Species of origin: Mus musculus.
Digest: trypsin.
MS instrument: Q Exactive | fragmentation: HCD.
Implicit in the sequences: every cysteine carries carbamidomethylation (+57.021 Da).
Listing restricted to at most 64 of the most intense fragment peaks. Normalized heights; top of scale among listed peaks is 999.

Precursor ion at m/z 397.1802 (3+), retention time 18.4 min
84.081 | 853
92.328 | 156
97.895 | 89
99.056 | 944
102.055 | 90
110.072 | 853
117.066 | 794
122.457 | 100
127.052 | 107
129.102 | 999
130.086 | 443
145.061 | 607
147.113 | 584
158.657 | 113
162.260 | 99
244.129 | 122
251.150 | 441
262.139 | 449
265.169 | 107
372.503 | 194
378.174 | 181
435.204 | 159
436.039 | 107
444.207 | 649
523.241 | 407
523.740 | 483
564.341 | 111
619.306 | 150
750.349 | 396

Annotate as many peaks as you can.
147.113 [y1], 262.139 [y2], 619.306 [y5], 750.349 [y6], 444.207 [y7^2], 523.241 [y9^2], 378.174 [y10^3], 145.061 [b2], 129.102 [y1-18], 130.086 [y1-17], 244.129 [y2-18], 435.204 [y7-18^2], 127.052 [b2-18], 117.066 [a2], 84.081 [imm. K-17], 110.072 [imm. H], 523.740 [y9^2 13C]

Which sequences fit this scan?
GSGTHMNDKDK - 99%